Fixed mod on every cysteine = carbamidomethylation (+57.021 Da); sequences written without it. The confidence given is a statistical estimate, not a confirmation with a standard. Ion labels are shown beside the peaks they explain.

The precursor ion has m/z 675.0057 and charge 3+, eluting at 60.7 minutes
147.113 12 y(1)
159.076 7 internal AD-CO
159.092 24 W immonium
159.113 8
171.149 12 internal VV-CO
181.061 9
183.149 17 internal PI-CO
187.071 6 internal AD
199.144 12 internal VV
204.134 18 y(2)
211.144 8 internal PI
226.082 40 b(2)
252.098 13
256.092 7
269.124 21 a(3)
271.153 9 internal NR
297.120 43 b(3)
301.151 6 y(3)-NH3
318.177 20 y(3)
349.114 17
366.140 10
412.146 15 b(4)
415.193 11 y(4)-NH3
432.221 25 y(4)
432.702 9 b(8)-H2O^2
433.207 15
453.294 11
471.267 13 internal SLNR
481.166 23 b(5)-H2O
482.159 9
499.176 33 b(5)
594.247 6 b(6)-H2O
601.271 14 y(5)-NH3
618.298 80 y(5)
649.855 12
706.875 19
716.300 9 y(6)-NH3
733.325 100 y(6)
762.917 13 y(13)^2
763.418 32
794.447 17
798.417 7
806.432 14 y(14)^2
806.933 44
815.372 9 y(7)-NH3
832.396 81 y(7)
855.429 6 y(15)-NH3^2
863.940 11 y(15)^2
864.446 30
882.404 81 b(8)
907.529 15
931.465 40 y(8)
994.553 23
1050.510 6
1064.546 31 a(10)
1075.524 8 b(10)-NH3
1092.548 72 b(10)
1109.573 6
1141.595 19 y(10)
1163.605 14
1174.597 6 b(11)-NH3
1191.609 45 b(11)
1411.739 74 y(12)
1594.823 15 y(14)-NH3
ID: [-17.0265]-QNADSLNRPIVVDWNNGK, probability 0.99
Mods: cyclisation to pyroglutamate on the N-terminus | Monoisotopic mass: 2021.9919 Da | Precursor mass error: +1.7 ppm | Bond coverage: 14 of 17 | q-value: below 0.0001 | Neutral mass: 2021.995 Da

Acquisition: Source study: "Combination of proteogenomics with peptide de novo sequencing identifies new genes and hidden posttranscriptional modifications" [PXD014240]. Sample from Sordaria macrospora. Recorded for this sample: strain: R19027 (wild type); genotype: wild type; genome: PRJNA391581; material: mycelium; time: 7 days; medium: BMM liquid medium; method: trypsin digestion, pH 8. Proteins were subjected to digestion with trypsin.